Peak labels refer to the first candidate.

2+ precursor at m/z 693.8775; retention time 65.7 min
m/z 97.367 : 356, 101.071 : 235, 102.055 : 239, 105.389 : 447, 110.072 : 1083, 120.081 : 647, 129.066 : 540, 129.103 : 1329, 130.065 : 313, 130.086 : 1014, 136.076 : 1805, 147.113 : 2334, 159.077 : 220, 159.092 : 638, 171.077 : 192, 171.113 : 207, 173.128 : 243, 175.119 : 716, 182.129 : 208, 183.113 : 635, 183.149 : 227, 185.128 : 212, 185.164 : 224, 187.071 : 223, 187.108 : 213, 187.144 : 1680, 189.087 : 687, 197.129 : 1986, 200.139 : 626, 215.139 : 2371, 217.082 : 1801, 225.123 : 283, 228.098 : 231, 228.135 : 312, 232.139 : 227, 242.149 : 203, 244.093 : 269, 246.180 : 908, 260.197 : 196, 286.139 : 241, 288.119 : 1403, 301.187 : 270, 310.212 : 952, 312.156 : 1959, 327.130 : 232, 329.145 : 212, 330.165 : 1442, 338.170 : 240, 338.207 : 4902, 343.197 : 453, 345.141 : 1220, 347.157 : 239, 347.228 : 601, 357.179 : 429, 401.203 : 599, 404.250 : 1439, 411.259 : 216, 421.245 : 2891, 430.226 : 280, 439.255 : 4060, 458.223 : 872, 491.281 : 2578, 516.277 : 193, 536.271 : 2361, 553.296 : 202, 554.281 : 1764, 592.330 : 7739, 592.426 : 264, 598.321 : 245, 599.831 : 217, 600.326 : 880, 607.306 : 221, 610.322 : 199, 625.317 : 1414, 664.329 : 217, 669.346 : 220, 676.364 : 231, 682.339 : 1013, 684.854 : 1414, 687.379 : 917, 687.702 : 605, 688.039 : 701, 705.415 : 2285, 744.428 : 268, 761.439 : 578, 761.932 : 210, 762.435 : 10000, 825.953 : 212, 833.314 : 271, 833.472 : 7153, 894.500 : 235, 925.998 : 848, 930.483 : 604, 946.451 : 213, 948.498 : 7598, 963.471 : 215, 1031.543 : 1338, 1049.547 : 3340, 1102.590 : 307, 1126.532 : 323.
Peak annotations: 147.11 y1 +K | 246.18 y2 +V | 347.23 y3 +T | 404.25 y4 +G | 491.28 y5 +S | 592.33 y6 +T | 705.42 y7 +I | 762.44 y8 +G | 833.47 y9 +A | 948.50 y10 +D | 1049.55 y11 +T | 225.12 b2 +[Gln->pyro-Glu]-QI | 338.21 b3 +L | 439.26 b4 +T | 554.28 b5 +D | 625.32 b6 +A | 682.34 b7 +G | 129.10 y1-18 | 130.09 y1-17 | 744.43 y8-18 | 930.48 y10-18 | 1031.54 y11-18 | 516.28 y11-18^2+ | 421.25 b4-18 | 536.27 b5-18 | 607.31 b6-18 | 664.33 b7-18 | 197.13 a2 | 310.21 a3 | 411.26 a4 | 129.07 int AG | 159.08 int GT | 171.08 int TS-18 | 171.11 int GI | 187.07 int DA | 187.14 int LT-28 | 189.09 int TS | 215.14 int LT | 217.08 int TD | 242.15 int AGI | 244.09 int DAG | 288.12 int TDA | 312.16 int LTD-18 | 330.17 int LTD | 343.20 int AGIT | 345.14 int TDAG | 347.16 int TSGT | 357.18 int DAGI | 401.20 int LTDA | 101.07 Q immonium
Peptide: [Gln->pyro-Glu]-QILTDAGITSGTVK [0.99]
Formula: C60H103N15O22; Calculated mass: 1385.7402 Da; Mass error: +0.2 ppm; Explained intensity: 80%; Bonds covered: 12 of 13; Source protein: Extracellular solute-binding protein, family 5 (Pden_1248, A1B1F9); Organism: Paracoccus denitrificans; Neutral mass: 1385.740 Da; Order not shown by the fragments: Q1-I2

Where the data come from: Sample from Paracoccus denitrificans SD1. Conditions of this sample: material: cells. The proteins were cleaved with trypsin. The spectra come from Orbitrap Exploris 480, and fragmentation was by HCD.